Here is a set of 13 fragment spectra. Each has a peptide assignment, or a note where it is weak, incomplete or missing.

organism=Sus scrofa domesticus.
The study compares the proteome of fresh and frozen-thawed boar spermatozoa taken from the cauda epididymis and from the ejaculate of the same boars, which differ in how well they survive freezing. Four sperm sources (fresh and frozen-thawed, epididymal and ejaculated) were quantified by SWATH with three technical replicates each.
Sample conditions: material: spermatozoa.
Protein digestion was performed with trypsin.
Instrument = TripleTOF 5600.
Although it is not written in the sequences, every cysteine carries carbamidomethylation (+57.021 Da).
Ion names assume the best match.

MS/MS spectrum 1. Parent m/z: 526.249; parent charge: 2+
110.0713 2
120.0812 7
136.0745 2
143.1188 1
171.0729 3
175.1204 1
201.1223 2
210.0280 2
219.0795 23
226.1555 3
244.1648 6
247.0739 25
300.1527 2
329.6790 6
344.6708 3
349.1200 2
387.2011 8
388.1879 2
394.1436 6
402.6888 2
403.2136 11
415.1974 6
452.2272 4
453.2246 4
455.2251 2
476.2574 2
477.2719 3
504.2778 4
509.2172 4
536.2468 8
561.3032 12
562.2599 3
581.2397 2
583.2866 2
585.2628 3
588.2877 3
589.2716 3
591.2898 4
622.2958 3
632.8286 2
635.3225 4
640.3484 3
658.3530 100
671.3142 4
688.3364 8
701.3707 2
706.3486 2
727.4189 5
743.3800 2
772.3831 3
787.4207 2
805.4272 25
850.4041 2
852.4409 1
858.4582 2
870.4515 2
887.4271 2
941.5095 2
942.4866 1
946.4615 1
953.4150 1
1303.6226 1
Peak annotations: {"244.1648": "y2+", "504.2778": "y4+", "561.3032": "y5+", "658.3530": "y6+", "329.6790": "y6++", "805.4272": "y7+", "403.2136": "y7++", "247.0739": "b2+", "394.1436": "b3+", "226.1555": "y2-H2O+", "219.0795": "a2+", "415.1974": "int(PGPY)", "120.0812": "imm F", "136.0745": "imm Y"}
Proposed peptide: DMFPGPYPK
Confidence: very high
Molecular formula: C50H70N10O13S
Calculated monoisotopic mass: 1050.4845 Da
Bond coverage: 5 of 8

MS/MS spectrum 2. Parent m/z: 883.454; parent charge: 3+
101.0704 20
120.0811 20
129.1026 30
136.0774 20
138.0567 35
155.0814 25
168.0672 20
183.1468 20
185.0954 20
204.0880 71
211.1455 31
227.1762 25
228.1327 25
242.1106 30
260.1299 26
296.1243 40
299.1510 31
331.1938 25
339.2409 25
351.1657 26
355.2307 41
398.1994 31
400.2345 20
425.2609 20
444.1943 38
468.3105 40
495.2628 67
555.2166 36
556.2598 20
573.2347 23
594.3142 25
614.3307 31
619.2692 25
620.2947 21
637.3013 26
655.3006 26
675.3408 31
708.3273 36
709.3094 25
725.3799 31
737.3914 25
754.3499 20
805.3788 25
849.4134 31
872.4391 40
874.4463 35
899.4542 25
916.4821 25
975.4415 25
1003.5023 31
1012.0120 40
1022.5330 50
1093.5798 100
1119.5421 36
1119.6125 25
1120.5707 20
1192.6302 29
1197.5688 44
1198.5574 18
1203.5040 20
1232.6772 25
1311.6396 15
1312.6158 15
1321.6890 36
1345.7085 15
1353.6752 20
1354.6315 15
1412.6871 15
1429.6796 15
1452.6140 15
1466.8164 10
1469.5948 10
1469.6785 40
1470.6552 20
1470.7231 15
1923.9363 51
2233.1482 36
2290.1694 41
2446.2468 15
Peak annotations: {"495.2628": "y4+", "594.3142": "y5+", "872.4391": "y7+", "1197.5688": "y10+", "1311.6396": "y11+", "1412.6871": "y12+", "1469.6785": "y13+", "1923.9363": "y18+", "1012.0120": "y19++", "2233.1482": "y21+", "2290.1694": "y22+", "2446.2468": "y24+", "129.1026": "y1-H2O+", "708.3273": "y6-NH3+", "1003.5023": "y19-NH3++", "185.0954": "b2-H2O+", "242.1106": "b3-H2O+", "398.1994": "b5-H2O+", "228.1327": "int(VGA)", "101.0704": "imm Q", "120.0811": "imm F"}
Proposed peptide: TTGVGPLVGAVVQGTNSTHFMVFNSK
Confidence: high
Molecular formula: C117H186N32O36S
Calculated monoisotopic mass: 2647.3428 Da
Bond coverage: 12 of 25

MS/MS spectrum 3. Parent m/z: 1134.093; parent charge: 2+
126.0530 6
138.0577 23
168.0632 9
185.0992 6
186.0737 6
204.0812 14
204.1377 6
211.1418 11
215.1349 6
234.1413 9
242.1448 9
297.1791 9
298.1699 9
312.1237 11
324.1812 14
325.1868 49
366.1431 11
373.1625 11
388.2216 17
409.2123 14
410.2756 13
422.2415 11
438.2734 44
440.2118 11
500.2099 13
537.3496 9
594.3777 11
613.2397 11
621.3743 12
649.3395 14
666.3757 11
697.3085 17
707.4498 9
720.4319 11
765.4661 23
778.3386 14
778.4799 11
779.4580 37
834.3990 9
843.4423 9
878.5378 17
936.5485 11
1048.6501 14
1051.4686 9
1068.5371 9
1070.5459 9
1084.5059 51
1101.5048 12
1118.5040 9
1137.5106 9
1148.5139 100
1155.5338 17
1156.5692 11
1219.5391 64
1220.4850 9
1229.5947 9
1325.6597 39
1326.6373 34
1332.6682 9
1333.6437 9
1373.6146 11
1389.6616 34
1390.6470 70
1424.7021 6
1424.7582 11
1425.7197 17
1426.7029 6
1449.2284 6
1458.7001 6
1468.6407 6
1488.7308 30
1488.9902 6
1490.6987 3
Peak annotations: {"204.1377": "y2+", "388.2216": "y4+", "778.3386": "y7+", "1051.4686": "y9+", "1148.5139": "y10+", "1219.5391": "y11+", "1389.6616": "y13+", "1488.7308": "y14+", "666.3757": "b6+", "779.4580": "b7+", "878.5378": "b8+", "1048.6501": "b10+", "1325.6597": "y13-CH4SO+", "1068.5371": "y20-H2O++", "325.1868": "int(PIN)", "438.2734": "int(LPIN)"}
Proposed peptide: LDLPINLVGLAPLCENM[Oxidation]PSGK
Confidence: high
Molecular formula: C99H167N25O31S2
Calculated monoisotopic mass: 2266.1701 Da
Bond coverage: 9 of 20

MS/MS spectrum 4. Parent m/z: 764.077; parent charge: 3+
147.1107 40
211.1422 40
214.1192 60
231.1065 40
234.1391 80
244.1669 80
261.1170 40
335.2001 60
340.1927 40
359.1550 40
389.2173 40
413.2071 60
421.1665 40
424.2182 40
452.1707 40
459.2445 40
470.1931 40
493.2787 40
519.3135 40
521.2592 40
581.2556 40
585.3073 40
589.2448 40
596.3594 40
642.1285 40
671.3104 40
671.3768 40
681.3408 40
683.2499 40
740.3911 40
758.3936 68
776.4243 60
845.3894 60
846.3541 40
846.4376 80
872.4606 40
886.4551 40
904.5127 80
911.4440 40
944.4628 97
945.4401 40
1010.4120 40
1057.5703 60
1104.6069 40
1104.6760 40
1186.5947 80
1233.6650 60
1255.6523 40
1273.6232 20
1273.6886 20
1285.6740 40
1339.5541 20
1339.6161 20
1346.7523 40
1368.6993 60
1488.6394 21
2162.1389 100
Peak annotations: {"147.1107": "y1+", "519.3135": "y5+", "776.4243": "y7+", "904.5127": "y8+", "1104.6069": "y10+", "1233.6650": "y11+", "1346.7523": "y12+", "2162.1389": "y19+", "845.3894": "b7+", "944.4628": "b8+", "1057.5703": "b9+", "1186.5947": "b10+", "1273.6232": "b11+", "886.4551": "b15++", "340.1927": "b3-H2O+", "1368.6993": "b12-H2O+", "758.3936": "precursor-NH3+++", "359.1550": "int(TQE)"}
Proposed peptide: KTQEQTEVLESLKQELATSK
Confidence: very high
Molecular formula: C97H168N26O37
Calculated monoisotopic mass: 2289.2064 Da
Bond coverage: 10 of 19
Organism: Sus scrofa

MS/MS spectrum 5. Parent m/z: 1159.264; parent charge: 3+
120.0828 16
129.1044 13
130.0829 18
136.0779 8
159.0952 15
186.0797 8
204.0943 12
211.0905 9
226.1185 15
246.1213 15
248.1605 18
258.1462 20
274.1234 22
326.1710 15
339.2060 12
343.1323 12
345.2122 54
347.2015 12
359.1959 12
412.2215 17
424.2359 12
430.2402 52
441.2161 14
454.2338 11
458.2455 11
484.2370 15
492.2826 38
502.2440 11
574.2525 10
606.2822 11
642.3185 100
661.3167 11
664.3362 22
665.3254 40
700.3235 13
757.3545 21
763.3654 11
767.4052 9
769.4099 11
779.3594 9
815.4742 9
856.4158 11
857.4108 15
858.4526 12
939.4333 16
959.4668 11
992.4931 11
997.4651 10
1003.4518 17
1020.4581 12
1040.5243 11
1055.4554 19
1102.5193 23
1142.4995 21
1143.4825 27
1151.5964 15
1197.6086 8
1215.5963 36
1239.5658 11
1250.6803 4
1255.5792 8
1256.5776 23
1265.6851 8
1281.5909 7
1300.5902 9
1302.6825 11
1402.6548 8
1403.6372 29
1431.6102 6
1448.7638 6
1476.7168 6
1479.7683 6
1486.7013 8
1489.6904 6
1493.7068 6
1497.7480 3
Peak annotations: {"430.2402": "y4+", "642.3185": "y6+", "757.3545": "y7+", "856.4158": "y8+", "1003.4518": "y9+", "1102.5193": "y10+", "1215.5963": "y11+", "700.3235": "b6-H2O+", "226.1185": "int(PGA)", "120.0828": "imm F", "136.0779": "imm Y"}
Proposed peptide: ITSWTEPIVKFPGALDGATYILVM[Oxidation]VDPDAPSR
Confidence: low

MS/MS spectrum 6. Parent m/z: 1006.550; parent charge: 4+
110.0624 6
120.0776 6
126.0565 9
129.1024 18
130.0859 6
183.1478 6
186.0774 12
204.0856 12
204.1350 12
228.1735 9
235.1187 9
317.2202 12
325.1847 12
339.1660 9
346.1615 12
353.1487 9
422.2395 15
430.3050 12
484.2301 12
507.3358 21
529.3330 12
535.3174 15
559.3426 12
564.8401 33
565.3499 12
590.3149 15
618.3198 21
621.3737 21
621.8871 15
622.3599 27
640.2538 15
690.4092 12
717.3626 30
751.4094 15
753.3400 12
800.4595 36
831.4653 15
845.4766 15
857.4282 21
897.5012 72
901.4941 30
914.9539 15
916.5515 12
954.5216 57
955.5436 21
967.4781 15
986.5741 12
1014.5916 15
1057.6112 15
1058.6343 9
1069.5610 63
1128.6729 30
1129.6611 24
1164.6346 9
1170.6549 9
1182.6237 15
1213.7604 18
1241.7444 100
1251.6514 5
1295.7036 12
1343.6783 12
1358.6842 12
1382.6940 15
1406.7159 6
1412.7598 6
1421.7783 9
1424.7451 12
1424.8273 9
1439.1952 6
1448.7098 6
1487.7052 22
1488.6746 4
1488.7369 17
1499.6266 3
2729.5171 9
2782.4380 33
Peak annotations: {"204.1350": "y2+", "317.2202": "y3+", "430.3050": "y4+", "559.3426": "y5+", "800.4595": "y8+", "897.5012": "y9+", "954.5216": "y10+", "1069.5610": "y11+", "1182.6237": "y12+", "1295.7036": "y13+", "1424.7451": "y14+", "2782.4380": "y26+", "228.1735": "b2+", "845.4766": "b7+", "1057.6112": "b9+", "1128.6729": "b10+", "564.8401": "b10++", "1241.7444": "b11+", "621.3737": "b11++", "129.1024": "y1-H2O+", "130.0859": "y1-NH3+", "1164.6346": "y12-H2O+", "1382.6940": "y26-H2O++", "1412.7598": "b25-NH3++", "1213.7604": "a11+", "235.1187": "int(PH)", "325.1847": "int(PLN)", "339.1660": "int(PPGS)", "422.2395": "int(PPLN)"}
Proposed peptide: VKPHFHVVLAIPPLNLSCGKEYVELLDGPPGSEIIGK
Confidence: high
Molecular formula: C186H296N46O51S
Calculated monoisotopic mass: 4022.1703 Da
Bond coverage: 16 of 36

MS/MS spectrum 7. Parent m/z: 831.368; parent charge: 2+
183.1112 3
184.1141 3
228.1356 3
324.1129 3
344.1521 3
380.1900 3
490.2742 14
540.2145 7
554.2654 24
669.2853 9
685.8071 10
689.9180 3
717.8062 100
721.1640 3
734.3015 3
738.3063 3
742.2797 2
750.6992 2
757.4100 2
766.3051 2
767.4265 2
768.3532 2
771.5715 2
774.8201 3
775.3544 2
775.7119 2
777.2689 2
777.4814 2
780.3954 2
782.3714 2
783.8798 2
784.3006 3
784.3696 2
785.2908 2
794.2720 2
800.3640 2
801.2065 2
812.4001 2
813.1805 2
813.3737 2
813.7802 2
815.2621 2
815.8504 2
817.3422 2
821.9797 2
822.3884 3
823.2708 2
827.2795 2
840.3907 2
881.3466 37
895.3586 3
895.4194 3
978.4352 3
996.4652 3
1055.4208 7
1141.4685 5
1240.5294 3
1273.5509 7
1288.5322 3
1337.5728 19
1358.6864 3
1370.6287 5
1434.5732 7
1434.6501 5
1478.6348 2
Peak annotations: {"554.2654": "y4+", "669.2853": "y5+", "1055.4208": "y8+", "1337.5728": "y11+", "717.8062": "y12++", "774.8201": "y13++", "228.1356": "b2+", "1273.5509": "y11-CH4SO+", "685.8071": "y12-CH4SO++", "766.3051": "y13-NH3++"}
Proposed peptide: LNPPGQCPEDPYM[Oxidation]K
Confidence: high
Molecular formula: C71H108N18O24S2
Calculated monoisotopic mass: 1660.7225 Da
Bond coverage: 6 of 13

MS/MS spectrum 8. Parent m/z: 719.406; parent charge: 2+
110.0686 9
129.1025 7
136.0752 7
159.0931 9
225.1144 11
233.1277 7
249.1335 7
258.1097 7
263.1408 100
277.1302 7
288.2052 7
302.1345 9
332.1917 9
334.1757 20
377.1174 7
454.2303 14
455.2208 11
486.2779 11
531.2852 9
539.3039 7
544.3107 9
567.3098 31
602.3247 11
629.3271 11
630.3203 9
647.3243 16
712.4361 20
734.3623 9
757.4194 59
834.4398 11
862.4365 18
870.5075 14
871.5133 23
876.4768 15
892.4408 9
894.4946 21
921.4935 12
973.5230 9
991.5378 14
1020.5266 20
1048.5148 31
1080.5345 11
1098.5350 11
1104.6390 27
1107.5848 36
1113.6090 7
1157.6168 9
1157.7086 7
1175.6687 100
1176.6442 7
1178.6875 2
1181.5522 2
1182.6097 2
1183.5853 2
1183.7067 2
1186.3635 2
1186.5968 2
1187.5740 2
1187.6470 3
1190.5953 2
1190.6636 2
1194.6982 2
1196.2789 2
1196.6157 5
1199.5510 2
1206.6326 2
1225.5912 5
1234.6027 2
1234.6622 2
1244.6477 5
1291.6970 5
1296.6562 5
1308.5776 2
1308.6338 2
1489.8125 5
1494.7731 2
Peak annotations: {"263.1408": "y2+", "334.1757": "y3+", "544.3107": "y5+", "1196.6157": "y11+", "894.4946": "b8+", "991.5378": "b9+", "1104.6390": "b10+", "1175.6687": "b11+", "1291.6970": "y12-H2O+", "876.4768": "b8-H2O+", "973.5230": "b9-H2O+", "136.0752": "imm Y"}
Proposed peptide: KLYSLTTSPIAPF
Confidence: high
Molecular formula: C69H108N14O19
Calculated monoisotopic mass: 1436.7915 Da
Bond coverage: 5 of 12

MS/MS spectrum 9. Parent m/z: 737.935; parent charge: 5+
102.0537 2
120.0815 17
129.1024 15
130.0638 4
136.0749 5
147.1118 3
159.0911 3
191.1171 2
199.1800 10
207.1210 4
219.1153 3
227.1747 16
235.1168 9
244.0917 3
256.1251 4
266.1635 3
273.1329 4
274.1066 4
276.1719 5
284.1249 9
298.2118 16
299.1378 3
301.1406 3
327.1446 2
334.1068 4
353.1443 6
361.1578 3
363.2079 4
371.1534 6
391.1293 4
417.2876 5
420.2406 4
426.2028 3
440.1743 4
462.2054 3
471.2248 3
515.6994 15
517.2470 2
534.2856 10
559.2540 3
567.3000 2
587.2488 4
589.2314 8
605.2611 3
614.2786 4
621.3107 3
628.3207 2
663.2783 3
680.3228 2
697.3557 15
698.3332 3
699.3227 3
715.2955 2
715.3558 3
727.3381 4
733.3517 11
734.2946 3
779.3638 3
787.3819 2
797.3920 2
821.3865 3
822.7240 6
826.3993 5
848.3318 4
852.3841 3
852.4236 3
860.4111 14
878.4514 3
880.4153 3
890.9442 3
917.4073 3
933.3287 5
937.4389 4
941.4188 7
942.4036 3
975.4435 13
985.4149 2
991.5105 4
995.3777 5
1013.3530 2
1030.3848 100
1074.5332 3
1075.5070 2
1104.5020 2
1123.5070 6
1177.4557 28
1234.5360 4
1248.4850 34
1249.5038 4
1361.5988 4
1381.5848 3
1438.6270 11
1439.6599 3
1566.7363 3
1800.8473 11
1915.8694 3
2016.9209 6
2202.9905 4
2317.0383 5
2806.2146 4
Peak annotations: {"147.1118": "y1+", "420.2406": "y4+", "534.2856": "y5+", "697.3557": "y6+", "860.4111": "y7+", "975.4435": "y8+", "1234.5360": "y10+", "1381.5848": "y11+", "1438.6270": "y12+", "1566.7363": "y13+", "852.3841": "y14++", "1800.8473": "y15+", "1915.8694": "y16+", "2016.9209": "y17+", "2202.9905": "y18+", "2317.0383": "y19+", "2806.2146": "y24+", "276.1719": "b2+", "733.3517": "b7+", "880.4153": "b8+", "937.4389": "b9+", "1123.5070": "b11+", "129.1024": "y1-H2O+", "680.3228": "y6-NH3+", "628.3207": "b6-H2O+", "852.4236": "a8+", "244.0917": "int(GGE)", "284.1249": "int(PGE)", "334.1068": "int(GEM[Oxidation])", "371.1534": "int(PGES)", "391.1293": "int(GGEM[Oxidation])", "567.3000": "int(PHKGF)", "727.3381": "int(PHKGFC)", "102.0537": "imm E", "120.0815": "imm F", "136.0749": "imm Y", "159.0911": "imm W"}
Proposed peptide: FKPGESSFGGEM[Oxidation]VNWTDPHKGFCVDYYNTTAK
Confidence: very high
Molecular formula: C165H233N41O52S2
Calculated monoisotopic mass: 3684.6290 Da
Bond coverage: 21 of 31

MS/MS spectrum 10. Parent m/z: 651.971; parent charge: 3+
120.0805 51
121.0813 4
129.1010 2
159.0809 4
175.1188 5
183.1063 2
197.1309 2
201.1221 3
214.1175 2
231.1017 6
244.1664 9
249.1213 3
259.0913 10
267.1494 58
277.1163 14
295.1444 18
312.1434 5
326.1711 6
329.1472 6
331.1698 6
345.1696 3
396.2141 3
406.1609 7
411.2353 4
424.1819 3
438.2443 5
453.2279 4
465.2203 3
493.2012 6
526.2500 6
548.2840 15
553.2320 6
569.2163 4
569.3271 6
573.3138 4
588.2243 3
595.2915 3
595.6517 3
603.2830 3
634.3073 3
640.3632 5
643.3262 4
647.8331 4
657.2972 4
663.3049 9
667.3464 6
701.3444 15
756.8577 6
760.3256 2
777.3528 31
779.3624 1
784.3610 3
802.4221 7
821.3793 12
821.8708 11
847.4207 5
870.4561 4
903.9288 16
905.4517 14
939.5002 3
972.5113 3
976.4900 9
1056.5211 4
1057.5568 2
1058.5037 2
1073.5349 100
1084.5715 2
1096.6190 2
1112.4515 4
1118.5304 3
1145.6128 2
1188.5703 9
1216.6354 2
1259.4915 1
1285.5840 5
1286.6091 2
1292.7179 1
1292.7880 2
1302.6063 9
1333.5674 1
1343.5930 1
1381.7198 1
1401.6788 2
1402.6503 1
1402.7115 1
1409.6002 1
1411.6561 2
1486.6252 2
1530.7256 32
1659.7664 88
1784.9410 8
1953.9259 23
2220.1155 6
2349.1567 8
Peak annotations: {"175.1188": "y1+", "548.2840": "y4+", "663.3049": "y5+", "777.3528": "y6+", "905.4517": "y7+", "453.2279": "y7++", "976.4900": "y8+", "1073.5349": "y9+", "1188.5703": "y10+", "1302.6063": "y11+", "1401.6788": "y12+", "701.3444": "y12++", "1530.7256": "y13+", "1659.7664": "y14+", "903.9288": "y15++", "295.1444": "b2+", "424.1819": "b3+", "553.2320": "b4+", "760.3256": "y6-NH3+", "1056.5211": "y9-NH3+", "1285.5840": "y11-NH3+", "756.8577": "y13-H2O++", "821.3793": "y14-H2O++", "821.8708": "y14-NH3++", "267.1494": "a2+", "214.1175": "int(VN)", "249.1213": "int(FE-CO)", "259.0913": "int(EE)", "277.1163": "int(FE)", "329.1472": "int(VND)", "406.1609": "int(FEE)", "411.2353": "int(PAKN)", "120.0805": "imm F"}
Proposed peptide: FFEEVNDPAKNDMLER
Confidence: very high
Molecular formula: C85H128N22O29S
Calculated monoisotopic mass: 1952.8938 Da
Bond coverage: 13 of 15
Organism: Sus scrofa

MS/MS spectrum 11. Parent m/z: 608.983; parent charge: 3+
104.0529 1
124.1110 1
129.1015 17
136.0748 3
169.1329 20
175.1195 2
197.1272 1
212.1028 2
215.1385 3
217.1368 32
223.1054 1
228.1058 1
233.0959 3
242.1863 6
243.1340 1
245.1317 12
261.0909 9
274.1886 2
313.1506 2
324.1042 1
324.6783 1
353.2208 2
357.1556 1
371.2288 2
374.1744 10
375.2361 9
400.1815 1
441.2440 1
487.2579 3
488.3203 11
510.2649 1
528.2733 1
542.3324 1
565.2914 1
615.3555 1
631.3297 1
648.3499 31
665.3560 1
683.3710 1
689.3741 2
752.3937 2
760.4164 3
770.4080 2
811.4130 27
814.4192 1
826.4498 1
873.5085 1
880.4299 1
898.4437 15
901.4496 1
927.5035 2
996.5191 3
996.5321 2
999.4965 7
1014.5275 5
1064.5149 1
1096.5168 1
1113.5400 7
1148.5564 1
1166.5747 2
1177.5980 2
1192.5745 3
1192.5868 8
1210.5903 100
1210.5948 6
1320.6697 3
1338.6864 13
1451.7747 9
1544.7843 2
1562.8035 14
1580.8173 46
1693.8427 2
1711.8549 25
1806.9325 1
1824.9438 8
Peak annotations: {"175.1195": "y1+", "274.1886": "y2+", "375.2361": "y3+", "488.3203": "y4+", "648.3499": "y5+", "324.6783": "y5++", "811.4130": "y6+", "898.4437": "y7+", "999.4965": "y8+", "1113.5400": "y9+", "1210.5903": "y10+", "1338.6864": "y11+", "1451.7747": "y12+", "1580.8173": "y13+", "1711.8549": "y14+", "245.1317": "b2+", "374.1744": "b3+", "487.2579": "b4+", "615.3555": "b5+", "826.4498": "b7+", "927.5035": "b8+", "1014.5275": "b9+", "1177.5980": "b10+", "631.3297": "y5-NH3+", "880.4299": "y7-H2O+", "1096.5168": "y9-NH3+", "1192.5745": "y10-H2O+", "1320.6697": "y11-H2O+", "1562.8035": "y13-H2O+", "1693.8427": "y14-H2O+", "996.5191": "b9-H2O+", "217.1368": "a2+", "1824.9438": "precursor+", "197.1272": "int(LT-H2O)", "212.1028": "int(PN)", "215.1385": "int(LT)", "233.0959": "int(ME-CO)", "242.1863": "int(LK)", "243.1340": "int(EL)", "261.0909": "int(ME)", "313.1506": "int(PNT)", "324.1042": "int(YC)", "353.2208": "int(ELK-H2O)", "371.2288": "int(ELK)", "400.1815": "int(PNTS)", "441.2440": "int(KPNT)", "104.0529": "imm M", "136.0748": "imm Y"}
Proposed peptide: LMELKPNTSYCLTVR
Confidence: very high
Molecular formula: C79H133N21O24S2
Calculated monoisotopic mass: 1823.9274 Da
Bond coverage: 14 of 14

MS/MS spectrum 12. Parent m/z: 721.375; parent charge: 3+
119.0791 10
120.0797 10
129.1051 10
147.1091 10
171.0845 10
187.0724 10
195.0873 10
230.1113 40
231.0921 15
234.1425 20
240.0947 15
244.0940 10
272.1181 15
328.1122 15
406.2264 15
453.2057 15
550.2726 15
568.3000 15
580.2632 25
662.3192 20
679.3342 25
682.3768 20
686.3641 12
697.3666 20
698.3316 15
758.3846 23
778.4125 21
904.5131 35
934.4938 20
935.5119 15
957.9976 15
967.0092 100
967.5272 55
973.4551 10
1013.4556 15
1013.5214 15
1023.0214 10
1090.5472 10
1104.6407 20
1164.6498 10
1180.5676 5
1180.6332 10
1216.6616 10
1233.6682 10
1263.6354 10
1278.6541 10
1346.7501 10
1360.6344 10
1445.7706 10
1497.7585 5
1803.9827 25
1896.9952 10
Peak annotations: {"234.1425": "y2+", "406.2264": "y4+", "904.5131": "y8+", "1104.6407": "y10+", "1233.6682": "y11+", "1346.7501": "y12+", "1803.9827": "y16+", "967.0092": "y17++", "230.1113": "b2+", "1216.6616": "y11-NH3+", "957.9976": "y17-H2O++", "1497.7585": "b13-NH3+"}
Proposed peptide: TQEQTEVLESLKQELATSK
Confidence: high
Molecular formula: C91H156N24O36
Calculated monoisotopic mass: 2161.1114 Da
Bond coverage: 8 of 18
Organism: Sus scrofa

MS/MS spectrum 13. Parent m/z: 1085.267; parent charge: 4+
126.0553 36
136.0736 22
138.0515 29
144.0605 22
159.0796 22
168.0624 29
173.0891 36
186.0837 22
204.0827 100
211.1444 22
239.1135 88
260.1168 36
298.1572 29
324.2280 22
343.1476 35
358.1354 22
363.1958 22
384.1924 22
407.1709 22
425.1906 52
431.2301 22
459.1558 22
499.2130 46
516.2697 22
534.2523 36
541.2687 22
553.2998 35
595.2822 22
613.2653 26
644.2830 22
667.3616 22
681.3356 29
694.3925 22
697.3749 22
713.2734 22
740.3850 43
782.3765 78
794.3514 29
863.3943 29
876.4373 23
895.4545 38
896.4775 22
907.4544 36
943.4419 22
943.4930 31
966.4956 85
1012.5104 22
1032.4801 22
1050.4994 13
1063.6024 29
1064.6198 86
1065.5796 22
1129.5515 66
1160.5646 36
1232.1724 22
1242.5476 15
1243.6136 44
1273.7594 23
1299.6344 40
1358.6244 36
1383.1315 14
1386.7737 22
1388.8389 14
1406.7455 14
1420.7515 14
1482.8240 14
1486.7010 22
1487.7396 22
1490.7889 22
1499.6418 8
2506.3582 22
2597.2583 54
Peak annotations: {"363.1958": "y3+", "681.3356": "y6+", "782.3765": "y7+", "895.4545": "y8+", "966.4956": "y9+", "1129.5515": "y10+", "1243.6136": "y11+", "1358.6244": "y12+", "1486.7010": "y13+", "239.1135": "b2+", "425.1906": "b3+", "794.3514": "b7+", "907.4544": "b8+", "2597.2583": "b22+", "1032.4801": "b27+++", "358.1354": "int(QDN)", "499.2130": "int(PSAQD)", "136.0736": "imm Y"}
Proposed peptide: THWPSNAIYNSQGLRPFYM[Oxidation]GFIPSAQDNYALTFGNSTR
Confidence: high
Molecular formula: C196H281N53O58S
Calculated monoisotopic mass: 4337.0389 Da
Bond coverage: 14 of 37